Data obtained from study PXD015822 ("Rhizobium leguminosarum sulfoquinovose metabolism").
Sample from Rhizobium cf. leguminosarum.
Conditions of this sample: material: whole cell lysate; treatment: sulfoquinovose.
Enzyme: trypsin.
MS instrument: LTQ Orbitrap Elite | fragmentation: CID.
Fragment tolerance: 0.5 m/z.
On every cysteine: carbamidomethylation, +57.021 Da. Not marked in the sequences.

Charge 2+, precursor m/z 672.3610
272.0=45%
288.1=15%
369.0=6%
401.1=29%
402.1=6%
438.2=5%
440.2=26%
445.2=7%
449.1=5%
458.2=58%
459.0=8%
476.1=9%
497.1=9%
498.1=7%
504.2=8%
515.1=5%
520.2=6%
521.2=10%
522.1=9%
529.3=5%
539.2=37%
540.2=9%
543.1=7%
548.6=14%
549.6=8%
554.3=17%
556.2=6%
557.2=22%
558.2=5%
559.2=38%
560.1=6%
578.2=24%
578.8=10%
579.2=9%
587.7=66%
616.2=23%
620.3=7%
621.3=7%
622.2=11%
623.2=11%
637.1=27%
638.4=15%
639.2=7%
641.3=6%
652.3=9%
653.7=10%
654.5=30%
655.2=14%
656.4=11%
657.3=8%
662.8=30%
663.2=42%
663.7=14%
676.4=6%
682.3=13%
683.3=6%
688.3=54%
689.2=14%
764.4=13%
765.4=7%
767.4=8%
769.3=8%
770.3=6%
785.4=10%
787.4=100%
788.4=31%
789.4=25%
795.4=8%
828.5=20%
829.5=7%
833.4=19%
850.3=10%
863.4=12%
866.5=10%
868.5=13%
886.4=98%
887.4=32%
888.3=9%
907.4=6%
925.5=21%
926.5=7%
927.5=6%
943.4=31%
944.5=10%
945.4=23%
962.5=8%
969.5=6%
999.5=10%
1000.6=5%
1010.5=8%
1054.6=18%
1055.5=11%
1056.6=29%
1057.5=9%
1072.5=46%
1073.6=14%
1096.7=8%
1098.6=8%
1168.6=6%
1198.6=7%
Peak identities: {"272.0": "y2 +PR", "401.1": "y3 +E", "559.2": "y5 +TG", "688.3": "y6 +E", "787.4": "y7 +V", "886.4": "y8 +V", "999.5": "y9 +L", "1056.6": "y10 +G", "288.1": "b3 +TSV", "557.2": "b6 +GLV", "785.4": "b8 +VE", "943.4": "b10 +TG", "1072.5": "b11 +E", "769.3": "y7-H2O", "539.2": "b6-H2O", "767.4": "b8-H2O", "925.5": "b10-H2O", "1054.6": "b11-H2O", "440.2": "b5-H2O or y4-H2O", "458.2": "y4 or b5", "868.5": "b9-H2O or y8-H2O", "663.2": "p-H2O++", "402.1": "y3 isotope", "540.2": "b6-H2O isotope", "558.2": "b6 isotope", "560.1": "y5 isotope", "689.2": "y6 isotope", "788.4": "y7 isotope", "887.4": "y8 isotope", "944.5": "b10 isotope", "1000.6": "y9 isotope", "1055.5": "b11-H2O isotope", "1057.5": "y10 isotope", "1073.6": "b11 isotope"}
Best candidate: TSVGLVVETGEPR
Posterior probability: 99%
Mods: none
Molecular formula: C57H98N16O21
Monoisotopic mass: 1342.7092 Da
Bonds covered: 8 of 12
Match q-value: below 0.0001
Measured neutral mass: 1342.707 Da
Order taken from the database: T1-V3, T9-G10, P12-R13